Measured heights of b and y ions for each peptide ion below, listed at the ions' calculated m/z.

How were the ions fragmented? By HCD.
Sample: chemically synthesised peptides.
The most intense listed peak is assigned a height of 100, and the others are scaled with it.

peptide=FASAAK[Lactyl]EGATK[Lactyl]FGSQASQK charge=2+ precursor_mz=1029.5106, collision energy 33
147.113 (19%) [y_1]
219.113 (34%) [b_2]
275.171 (14%) [y_2]
306.145 (29%) [b_3]
362.203 (39%) [y_3]
377.182 (23%) [b_4]
433.241 (38%) [y_4]
448.219 (15%) [b_5]
561.299 (15%) [y_5]
648.331 (33%) [y_6]
648.335 (33%) [b_6]
705.353 (86%) [y_7]
852.421 (100%) [y_8]
1052.537 (39%) [y_9]
1153.585 (56%) [y_10]
1224.622 (19%) [y_11]
1281.643 (99%) [y_12]
1410.686 (61%) [y_13]
1410.690 (61%) [b_13]
1610.802 (27%) [y_14]

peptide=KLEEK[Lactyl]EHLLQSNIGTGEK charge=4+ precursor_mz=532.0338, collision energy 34
147.113 (100%) [y_1]
242.186 (21%) [b_2]
276.155 (13%) [y_2]
333.177 (17%) [y_3]
434.225 (14%) [y_4]
483.748 (28%) [b_7++]
491.246 (52%) [y_5]
523.777 (39%) [y_10++]
540.290 (36%) [b_8++]
596.832 (30%) [b_9++]
660.862 (16%) [b_10++]
704.378 (11%) [b_11++]
761.399 (20%) [b_12++]
813.428 (15%) [y_14++]
966.489 (16%) [b_7]
1192.657 (14%) [b_9]

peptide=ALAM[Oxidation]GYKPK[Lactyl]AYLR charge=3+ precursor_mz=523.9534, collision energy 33
175.119 (14%) [y_1]
185.128 (31%) [b_2]
256.166 (8%) [b_3]
288.203 (9%) [y_2]
376.194 (1%) [b_7++]
410.240 (16%) [y_6++]
451.266 (5%) [y_3]
474.287 (16%) [y_7++]
522.303 (9%) [y_4]
555.819 (4%) [y_8++]
584.330 (33%) [y_9++]
657.847 (22%) [y_10++]
693.366 (36%) [y_11++]
722.420 (4%) [y_5]
749.908 (2%) [y_12++]
751.381 (1%) [b_7]
819.472 (100%) [y_6]
947.567 (16%) [y_7]
1110.631 (3%) [y_8]
1167.652 (11%) [y_9]

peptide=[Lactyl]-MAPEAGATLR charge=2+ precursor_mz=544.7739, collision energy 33
175.119 (100%) [y_1]
288.203 (90%) [y_2]
359.198 (23%) [y_7++]
372.159 (14%) [b_3]
460.288 (33%) [y_4]
501.201 (19%) [b_4]
517.309 (6%) [y_5]
588.346 (37%) [y_6]
629.260 (10%) [b_6]
717.389 (35%) [y_7]

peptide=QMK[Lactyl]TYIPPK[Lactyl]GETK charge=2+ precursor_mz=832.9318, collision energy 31
147.113 (6%) [y_1]
248.160 (4%) [y_2]
260.106 (5%) [b_2]
414.727 (1%) [y_7++]
434.225 (6%) [y_4]
460.222 (1%) [b_3]
561.270 (3%) [b_4]
634.341 (2%) [y_5]
724.333 (1%) [b_5]
731.393 (9%) [y_6]
828.446 (100%) [y_7]
837.417 (1%) [b_6]
941.530 (14%) [y_8]
1031.523 (1%) [b_8]
1104.594 (6%) [y_9]
1205.641 (10%) [y_10]

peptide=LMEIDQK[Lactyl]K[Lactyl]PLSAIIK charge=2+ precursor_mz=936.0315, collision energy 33
147.113 (21%) [y_1]
245.132 (35%) [b_2]
260.197 (17%) [y_2]
373.281 (9%) [y_3]
374.174 (48%) [b_3]
444.318 (14%) [y_4]
531.350 (16%) [y_5]
741.487 (100%) [y_7]
930.460 (5%) [b_7]
941.603 (39%) [y_8]
1130.576 (5%) [b_8]
1141.719 (22%) [y_9]
1269.778 (8%) [y_10]
1384.805 (26%) [y_11]
1497.889 (7%) [y_12]

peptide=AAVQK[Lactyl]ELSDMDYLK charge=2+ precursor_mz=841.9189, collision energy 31
143.081 (52%) [b_2]
147.113 (63%) [y_1]
242.150 (69%) [b_3]
260.197 (45%) [y_2]
370.208 (39%) [b_4]
423.260 (53%) [y_3]
436.197 (20%) [y_7++]
538.287 (31%) [y_4]
570.325 (22%) [b_5]
573.279 (12%) [b_10++]
669.328 (37%) [y_5]
699.367 (22%) [b_6]
721.348 (12%) [y_11++]
770.882 (4%) [y_12++]
784.355 (54%) [y_6]
812.451 (8%) [b_7]
871.387 (78%) [y_7]
984.471 (92%) [y_8]
1113.513 (100%) [y_9]
1260.578 (5%) [b_11]
1313.629 (91%) [y_10]
1441.688 (15%) [y_11]